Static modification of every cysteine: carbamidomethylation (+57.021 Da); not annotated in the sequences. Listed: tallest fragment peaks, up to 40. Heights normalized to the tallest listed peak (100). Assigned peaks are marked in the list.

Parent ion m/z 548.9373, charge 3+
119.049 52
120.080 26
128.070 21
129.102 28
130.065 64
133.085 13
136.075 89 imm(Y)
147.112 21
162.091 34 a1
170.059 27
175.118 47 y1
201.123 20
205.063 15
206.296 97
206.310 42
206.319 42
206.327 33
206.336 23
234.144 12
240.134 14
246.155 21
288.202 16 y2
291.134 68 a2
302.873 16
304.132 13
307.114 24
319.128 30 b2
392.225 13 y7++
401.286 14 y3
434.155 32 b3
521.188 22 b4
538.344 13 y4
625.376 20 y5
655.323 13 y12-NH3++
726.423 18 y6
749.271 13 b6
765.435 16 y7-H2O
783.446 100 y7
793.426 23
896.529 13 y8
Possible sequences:
  (+26)-YEDSNNLGTSHLLR - 90%
Modified residues: an acetaldehyde adduct on the N-terminus | Precursor error: -0.2 ppm | Matched intensity: 47% | Bonds covered: 11 of 13 | Source protein: Cytochrome b-c1 complex subunit 2, mitochondrial (Uqcrc2, Q9DB77) | Organism: Mus musculus | Order taken from the database: Y1-E2

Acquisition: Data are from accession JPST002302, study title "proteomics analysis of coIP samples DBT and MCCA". Source organism: Mus musculus. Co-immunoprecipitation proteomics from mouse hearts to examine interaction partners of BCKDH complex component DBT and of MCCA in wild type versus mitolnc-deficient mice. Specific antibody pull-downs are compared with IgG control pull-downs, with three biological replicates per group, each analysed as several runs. The sample: genotype: wild type; treatment: IgG control pull-down. The digest was prepared with trypsin. These are HCD spectra acquired on Q Exactive.